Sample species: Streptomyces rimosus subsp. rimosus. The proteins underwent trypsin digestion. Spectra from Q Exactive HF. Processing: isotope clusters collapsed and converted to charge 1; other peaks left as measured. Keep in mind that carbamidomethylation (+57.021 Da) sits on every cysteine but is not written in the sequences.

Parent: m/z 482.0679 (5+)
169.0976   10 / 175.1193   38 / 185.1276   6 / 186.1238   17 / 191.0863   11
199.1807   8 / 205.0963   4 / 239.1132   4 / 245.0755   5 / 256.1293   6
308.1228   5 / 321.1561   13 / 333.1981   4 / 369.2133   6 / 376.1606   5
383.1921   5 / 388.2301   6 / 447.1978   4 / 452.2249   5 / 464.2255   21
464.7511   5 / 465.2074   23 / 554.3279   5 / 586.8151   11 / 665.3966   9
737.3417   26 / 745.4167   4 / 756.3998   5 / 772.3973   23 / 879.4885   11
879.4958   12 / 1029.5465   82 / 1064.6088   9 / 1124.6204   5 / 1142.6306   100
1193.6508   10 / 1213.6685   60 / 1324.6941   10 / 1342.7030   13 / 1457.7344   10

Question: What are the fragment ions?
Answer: b2-NH3 = 169.0976 | y1 = 175.1193 | AL internal = 185.1276 | b2 = 186.1238 | DE internal = 245.0755 | PSA internal = 256.1293 | b7-NH3²⁺ = 333.1981 | PSAL internal = 369.2133 | PAVD internal = 383.1921 | y3 = 388.2301 | y8²⁺ = 464.7511 | b6 = 554.3279 | b7-NH3 = 665.3966 | y7 = 772.3973 | y9 = 1029.5465 | b11 = 1064.6088 | y10-H2O = 1124.6204 | y10 = 1142.6306 | b12 = 1193.6508 | y11 = 1213.6685 | y12-H2O = 1324.6941 | y12 = 1342.7030 | y13 = 1457.7344

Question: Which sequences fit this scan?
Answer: GKPSALKPAVDEALTRPGTENVR 99%

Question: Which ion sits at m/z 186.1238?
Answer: The peak at m/z 186.1238 comes from b2, that is, the first 2 residues (GK), charge 1+.

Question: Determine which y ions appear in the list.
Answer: y1, y3, y7, y8, y9, y10, y11, y12 and y13.

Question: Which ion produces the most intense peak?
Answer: The ion y10 accounts for m/z 1142.6306: the last 10 residues (LTRPGTENVR), charge 1+.